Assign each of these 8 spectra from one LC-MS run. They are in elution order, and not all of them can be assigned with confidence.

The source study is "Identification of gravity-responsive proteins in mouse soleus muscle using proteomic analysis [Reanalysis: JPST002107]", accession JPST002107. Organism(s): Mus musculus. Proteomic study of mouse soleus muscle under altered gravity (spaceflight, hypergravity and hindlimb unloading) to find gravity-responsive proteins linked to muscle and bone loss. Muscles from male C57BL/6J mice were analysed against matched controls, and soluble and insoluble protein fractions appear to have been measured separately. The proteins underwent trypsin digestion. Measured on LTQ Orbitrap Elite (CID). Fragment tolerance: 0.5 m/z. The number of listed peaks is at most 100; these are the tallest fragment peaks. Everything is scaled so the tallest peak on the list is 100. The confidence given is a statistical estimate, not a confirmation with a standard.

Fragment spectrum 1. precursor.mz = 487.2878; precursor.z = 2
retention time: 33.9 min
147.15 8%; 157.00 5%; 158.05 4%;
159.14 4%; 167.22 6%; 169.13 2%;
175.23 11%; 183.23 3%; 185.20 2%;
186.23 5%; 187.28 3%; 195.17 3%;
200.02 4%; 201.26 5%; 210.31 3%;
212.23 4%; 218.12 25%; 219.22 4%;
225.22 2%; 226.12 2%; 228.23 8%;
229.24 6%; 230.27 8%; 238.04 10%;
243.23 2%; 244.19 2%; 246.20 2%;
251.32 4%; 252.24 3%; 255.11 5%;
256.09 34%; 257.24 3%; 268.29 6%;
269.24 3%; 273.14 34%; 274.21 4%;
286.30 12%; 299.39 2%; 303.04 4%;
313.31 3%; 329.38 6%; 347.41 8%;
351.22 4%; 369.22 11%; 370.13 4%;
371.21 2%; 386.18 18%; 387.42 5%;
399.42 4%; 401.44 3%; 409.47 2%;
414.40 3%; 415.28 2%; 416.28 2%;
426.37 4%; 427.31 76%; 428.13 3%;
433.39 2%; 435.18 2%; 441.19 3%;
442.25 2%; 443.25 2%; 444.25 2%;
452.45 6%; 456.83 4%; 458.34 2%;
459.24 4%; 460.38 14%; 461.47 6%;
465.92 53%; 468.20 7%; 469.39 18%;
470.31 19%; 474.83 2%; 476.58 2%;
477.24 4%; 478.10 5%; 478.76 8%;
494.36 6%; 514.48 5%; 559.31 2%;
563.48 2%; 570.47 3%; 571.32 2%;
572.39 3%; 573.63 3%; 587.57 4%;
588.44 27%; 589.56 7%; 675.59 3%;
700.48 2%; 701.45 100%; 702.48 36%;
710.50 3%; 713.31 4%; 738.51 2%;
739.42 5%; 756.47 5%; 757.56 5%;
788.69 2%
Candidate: [Carbamyl]-TKIQLEAK
How sure: 0.80
Competing matches: TK[Carbamyl]IQLEAK (prob. 0.10)
The peaks do not settle the modification site.
Interpreted peaks under the best match:
m/z 147.15: y1
m/z 218.12: y2
m/z 256.09: b2-NH3
m/z 273.14: b2
m/z 347.41: y3
m/z 369.22: b3-NH3
m/z 386.18: b3
m/z 460.38: y4
m/z 514.48: b4
m/z 588.44: y5
m/z 589.56: y5 isotope
m/z 701.45: y6
m/z 702.48: y6 isotope
m/z 739.42: b6-NH3
m/z 756.47: b6

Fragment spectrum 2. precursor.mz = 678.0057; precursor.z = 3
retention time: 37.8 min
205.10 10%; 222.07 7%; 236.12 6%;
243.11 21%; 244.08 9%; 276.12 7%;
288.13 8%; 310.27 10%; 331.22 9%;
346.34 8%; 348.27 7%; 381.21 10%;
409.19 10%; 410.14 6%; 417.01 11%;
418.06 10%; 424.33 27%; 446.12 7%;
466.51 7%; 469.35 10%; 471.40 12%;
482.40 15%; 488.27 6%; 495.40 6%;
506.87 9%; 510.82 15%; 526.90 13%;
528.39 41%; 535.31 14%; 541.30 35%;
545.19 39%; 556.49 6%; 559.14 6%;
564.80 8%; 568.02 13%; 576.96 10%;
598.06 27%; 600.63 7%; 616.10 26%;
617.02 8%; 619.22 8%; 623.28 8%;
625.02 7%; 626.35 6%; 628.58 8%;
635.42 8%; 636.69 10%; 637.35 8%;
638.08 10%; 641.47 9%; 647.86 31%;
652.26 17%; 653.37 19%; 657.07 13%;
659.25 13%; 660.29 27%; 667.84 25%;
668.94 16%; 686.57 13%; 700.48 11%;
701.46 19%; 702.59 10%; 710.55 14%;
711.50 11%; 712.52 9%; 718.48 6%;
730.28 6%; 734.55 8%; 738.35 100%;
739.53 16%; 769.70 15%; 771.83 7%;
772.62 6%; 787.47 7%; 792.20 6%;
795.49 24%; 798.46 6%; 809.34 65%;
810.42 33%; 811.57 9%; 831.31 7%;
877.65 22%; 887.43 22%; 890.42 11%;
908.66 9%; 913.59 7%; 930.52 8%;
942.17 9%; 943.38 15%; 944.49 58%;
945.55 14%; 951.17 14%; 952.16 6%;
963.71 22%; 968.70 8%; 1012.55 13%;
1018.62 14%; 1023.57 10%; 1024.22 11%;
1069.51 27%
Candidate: unidentified

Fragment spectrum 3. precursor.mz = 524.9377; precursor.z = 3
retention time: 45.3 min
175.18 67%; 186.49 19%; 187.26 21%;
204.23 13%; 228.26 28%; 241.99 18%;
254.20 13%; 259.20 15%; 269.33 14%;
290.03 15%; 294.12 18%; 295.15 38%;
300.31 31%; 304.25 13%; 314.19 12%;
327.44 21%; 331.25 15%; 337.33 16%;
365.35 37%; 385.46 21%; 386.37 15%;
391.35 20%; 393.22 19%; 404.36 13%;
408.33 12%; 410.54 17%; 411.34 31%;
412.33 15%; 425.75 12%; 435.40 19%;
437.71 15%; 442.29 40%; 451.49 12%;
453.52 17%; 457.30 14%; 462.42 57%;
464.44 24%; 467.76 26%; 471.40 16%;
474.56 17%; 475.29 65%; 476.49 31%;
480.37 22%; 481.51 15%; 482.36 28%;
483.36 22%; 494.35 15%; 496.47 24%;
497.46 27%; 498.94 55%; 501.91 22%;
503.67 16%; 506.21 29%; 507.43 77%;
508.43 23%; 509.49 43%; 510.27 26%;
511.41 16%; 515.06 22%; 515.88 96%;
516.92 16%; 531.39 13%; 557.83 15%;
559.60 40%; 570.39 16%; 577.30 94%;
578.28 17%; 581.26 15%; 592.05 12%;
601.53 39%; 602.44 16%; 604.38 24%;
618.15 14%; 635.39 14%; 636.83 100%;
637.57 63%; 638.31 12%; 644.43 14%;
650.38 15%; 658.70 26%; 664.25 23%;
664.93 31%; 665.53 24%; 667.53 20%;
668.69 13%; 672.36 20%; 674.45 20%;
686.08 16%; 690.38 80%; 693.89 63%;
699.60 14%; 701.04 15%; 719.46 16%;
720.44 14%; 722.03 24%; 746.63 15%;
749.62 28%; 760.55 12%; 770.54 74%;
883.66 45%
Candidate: [Carbamidomethyl]-RVAEQELLDASER
How sure: 0.55
Competing matches: RVAEQE[Carbamidomethyl]LLDASER (prob. 0.10); RVAE[Carbamidomethyl]QELLDASER (prob. 0.05); none of these (prob. 0.30)
The peaks do not settle the modification site.
Interpreted peaks under the best match:
m/z 175.18: y1
m/z 304.25: y2
m/z 391.35: y3
m/z 442.29: b7 2+
m/z 462.42: y4
m/z 498.94: b8 2+
m/z 577.30: y5
m/z 578.28: y5 isotope
m/z 592.05: b10 2+
m/z 635.39: b11 2+
m/z 690.38: y6
m/z 770.54: b6
m/z 883.66: b7

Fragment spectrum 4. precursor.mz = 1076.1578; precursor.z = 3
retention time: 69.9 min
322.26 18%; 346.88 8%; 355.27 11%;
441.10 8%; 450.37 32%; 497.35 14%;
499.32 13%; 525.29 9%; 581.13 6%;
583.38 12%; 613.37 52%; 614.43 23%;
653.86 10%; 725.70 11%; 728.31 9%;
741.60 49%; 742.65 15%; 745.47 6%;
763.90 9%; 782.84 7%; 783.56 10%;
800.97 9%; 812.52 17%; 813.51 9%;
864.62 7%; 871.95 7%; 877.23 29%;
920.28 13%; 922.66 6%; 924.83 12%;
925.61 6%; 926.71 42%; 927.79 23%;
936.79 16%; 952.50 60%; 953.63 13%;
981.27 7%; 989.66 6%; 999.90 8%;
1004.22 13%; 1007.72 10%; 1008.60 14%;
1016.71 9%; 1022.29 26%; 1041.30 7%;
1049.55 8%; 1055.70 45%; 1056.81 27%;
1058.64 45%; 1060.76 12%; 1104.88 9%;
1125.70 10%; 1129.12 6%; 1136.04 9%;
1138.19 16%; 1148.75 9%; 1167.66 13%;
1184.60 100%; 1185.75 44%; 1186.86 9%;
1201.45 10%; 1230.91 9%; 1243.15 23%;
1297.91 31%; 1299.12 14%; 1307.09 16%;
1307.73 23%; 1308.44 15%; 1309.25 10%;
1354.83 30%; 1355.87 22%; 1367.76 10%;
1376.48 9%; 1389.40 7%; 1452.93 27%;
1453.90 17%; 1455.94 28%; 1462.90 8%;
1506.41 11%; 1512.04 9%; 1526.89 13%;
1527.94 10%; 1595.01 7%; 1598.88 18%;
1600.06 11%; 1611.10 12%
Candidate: C[Carbamidomethyl]NTTPHQIPQEEYTATGLEENAQYQFR as its M+1 isotope
How sure: 0.85
Competing matches: none of these (prob. 0.15)
From protein: Titin (Ttn, A2ASS6)
Interpreted peaks:
m/z 322.26: y2
m/z 450.37: y3
m/z 613.37: y4
m/z 614.43: y4 isotope
m/z 741.60: y5
m/z 742.65: y5 isotope
m/z 763.90: y13 2+
m/z 812.52: y6
m/z 813.51: y6 isotope
m/z 877.23: b15-H2O 2+
m/z 926.71: y7
m/z 927.79: y7 isotope
m/z 936.79: b16 2+
m/z 952.50: b8
m/z 953.63: b8 isotope
m/z 1049.55: b9
m/z 1055.70: y8
m/z 1056.81: y8 isotope
m/z 1167.66: y9-NH3
m/z 1184.60: y9
m/z 1185.75: y9 isotope
m/z 1243.15: b22 2+
m/z 1297.91: y10
m/z 1354.83: y11
m/z 1355.87: y11 isotope
m/z 1452.93: b25 2+
m/z 1455.94: y12
m/z 1526.89: y13
m/z 1527.94: y13 isotope
m/z 1598.88: b13
m/z 1600.06: b13 isotope

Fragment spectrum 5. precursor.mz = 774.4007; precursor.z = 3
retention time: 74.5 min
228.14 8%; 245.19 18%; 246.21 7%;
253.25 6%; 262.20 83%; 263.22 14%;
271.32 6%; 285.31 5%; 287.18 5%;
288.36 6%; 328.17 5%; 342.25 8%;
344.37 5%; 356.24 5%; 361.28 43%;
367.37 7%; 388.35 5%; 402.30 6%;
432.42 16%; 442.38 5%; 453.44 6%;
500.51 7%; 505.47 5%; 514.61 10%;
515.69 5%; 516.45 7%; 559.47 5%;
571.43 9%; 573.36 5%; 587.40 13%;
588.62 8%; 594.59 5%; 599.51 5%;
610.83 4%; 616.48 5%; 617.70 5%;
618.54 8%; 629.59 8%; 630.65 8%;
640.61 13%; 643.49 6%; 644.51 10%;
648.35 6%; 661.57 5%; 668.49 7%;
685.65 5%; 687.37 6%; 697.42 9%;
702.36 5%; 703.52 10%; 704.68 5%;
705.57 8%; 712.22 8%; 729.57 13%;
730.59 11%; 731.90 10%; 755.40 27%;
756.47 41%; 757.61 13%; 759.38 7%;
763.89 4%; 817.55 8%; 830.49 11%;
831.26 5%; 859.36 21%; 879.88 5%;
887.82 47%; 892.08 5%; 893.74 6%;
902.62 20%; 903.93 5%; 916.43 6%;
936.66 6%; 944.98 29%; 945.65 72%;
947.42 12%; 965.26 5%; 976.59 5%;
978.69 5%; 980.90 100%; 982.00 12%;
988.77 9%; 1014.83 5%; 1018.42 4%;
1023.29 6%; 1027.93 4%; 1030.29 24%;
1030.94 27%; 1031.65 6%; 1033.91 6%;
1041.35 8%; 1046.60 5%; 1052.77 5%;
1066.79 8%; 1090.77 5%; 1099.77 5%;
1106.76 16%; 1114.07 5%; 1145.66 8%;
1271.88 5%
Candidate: none found

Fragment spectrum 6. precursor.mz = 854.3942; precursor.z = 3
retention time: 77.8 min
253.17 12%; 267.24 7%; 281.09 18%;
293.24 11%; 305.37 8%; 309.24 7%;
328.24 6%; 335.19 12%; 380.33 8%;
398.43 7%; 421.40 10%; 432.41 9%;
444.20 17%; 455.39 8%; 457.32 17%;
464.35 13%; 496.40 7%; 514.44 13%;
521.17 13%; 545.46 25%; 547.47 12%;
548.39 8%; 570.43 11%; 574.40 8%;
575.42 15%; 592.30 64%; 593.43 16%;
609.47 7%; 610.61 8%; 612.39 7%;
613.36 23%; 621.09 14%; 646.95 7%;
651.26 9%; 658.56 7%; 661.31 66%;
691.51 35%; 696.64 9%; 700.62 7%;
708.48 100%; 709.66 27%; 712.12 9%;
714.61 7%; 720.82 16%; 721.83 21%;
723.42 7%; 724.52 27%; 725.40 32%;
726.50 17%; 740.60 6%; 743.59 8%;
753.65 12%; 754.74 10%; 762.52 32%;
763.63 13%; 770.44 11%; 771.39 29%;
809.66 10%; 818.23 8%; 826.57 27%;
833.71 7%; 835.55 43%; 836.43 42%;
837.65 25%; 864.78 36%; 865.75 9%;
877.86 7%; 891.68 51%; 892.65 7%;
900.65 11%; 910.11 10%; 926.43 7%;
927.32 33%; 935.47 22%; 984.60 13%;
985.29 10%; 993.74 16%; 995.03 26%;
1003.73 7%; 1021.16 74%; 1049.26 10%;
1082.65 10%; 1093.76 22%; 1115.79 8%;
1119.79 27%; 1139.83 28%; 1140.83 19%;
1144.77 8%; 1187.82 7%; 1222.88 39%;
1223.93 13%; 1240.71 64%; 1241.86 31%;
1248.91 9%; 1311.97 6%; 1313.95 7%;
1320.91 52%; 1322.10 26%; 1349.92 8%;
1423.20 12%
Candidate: KM[Oxidation]ESDLTQLQTEVEEAVQEC[Carbamidomethyl]R with a sodium ion in place of a proton (+21.982 Da) (unlocalised)
How sure: 0.90
Competing matches: none
From protein: Myosin-6 (Myh6, Q02566)
Interpreted peaks:
m/z 335.19: y2
m/z 464.35: y3
m/z 496.40: b4-H2O
m/z 514.44: b4
m/z 574.40: y4-H2O
m/z 575.42: y4-NH3
m/z 592.30: y4
m/z 593.43: y4 isotope
m/z 612.39: b5-NH3
m/z 691.51: y5
m/z 724.52: b6-H2O
m/z 725.40: b6-NH3
m/z 726.50: b6-NH3 isotope
m/z 762.52: y6
m/z 763.63: y6 isotope
m/z 771.39: b13 2+
m/z 826.57: b7-NH3
m/z 891.68: y7
m/z 892.65: y7 isotope
m/z 900.65: b15 2+
m/z 927.32: b16-H2O 2+
m/z 1119.79: y9
m/z 1248.91: y10
m/z 1313.95: b11
m/z 1349.92: y11

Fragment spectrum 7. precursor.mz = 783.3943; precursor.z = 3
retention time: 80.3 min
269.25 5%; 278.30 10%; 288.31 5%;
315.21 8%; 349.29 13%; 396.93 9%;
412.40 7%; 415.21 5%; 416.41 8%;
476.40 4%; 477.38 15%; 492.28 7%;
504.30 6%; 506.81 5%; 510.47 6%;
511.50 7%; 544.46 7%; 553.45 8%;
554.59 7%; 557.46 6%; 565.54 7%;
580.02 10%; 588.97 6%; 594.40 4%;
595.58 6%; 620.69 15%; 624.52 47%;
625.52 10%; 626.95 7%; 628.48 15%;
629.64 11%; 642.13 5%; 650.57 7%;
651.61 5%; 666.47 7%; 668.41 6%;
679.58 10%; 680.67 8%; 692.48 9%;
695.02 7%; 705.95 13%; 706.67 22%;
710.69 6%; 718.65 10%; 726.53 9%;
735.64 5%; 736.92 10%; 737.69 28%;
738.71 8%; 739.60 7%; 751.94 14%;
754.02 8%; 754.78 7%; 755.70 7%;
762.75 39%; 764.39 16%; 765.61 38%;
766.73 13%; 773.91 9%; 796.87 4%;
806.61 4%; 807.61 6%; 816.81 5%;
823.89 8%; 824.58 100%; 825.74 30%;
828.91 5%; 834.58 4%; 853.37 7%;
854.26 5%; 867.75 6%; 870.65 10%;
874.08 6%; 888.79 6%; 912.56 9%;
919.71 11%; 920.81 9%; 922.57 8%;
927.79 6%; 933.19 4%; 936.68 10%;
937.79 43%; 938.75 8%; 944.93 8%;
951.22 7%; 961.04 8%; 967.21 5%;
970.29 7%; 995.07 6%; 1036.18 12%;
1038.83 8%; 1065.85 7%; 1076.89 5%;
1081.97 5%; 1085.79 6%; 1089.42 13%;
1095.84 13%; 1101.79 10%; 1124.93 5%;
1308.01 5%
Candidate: none found

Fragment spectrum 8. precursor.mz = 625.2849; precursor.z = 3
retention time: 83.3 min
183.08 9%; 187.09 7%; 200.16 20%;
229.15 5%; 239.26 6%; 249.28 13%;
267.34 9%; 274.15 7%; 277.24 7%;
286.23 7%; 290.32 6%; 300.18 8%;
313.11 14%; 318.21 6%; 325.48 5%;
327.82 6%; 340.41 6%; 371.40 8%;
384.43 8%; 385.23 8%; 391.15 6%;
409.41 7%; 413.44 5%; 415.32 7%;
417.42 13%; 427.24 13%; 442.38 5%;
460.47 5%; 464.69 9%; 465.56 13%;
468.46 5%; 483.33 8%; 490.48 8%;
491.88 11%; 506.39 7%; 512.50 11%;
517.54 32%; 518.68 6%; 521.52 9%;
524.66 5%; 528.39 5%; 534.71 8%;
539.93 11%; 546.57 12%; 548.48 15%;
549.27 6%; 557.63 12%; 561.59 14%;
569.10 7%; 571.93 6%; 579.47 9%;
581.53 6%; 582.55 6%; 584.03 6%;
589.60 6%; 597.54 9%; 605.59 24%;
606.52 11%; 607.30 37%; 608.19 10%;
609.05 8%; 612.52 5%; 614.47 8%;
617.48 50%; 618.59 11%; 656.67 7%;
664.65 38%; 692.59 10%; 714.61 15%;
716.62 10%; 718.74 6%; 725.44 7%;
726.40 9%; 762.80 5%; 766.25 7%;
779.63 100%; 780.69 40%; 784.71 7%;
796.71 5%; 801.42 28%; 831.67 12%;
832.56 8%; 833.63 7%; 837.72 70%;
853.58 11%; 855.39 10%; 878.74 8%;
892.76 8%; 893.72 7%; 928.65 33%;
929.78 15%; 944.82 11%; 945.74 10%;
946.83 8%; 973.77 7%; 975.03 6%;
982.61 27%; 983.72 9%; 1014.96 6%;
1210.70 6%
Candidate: SGEGQEDAGELDFSGLLK with a sodium ion in place of a proton (+21.982 Da); the site is not settled
How sure: 0.90
Competing matches: none
From protein: Myosin-binding protein C, slow-type (Mybpc1, A0A571BEN1)
Interpreted peaks:
m/z 274.15: b3
m/z 413.44: y4-NH3
m/z 427.24: b9 2+
m/z 442.38: b5-NH3
m/z 491.88: b10 2+
m/z 517.54: y5
m/z 518.68: y5 isotope
m/z 548.48: b11 2+
m/z 664.65: y6
m/z 725.44: b7
m/z 779.63: y7
m/z 780.69: y7 isotope
m/z 853.58: b9
m/z 892.76: y8
m/z 982.61: b10
m/z 983.72: b10 isotope
m/z 1210.70: b12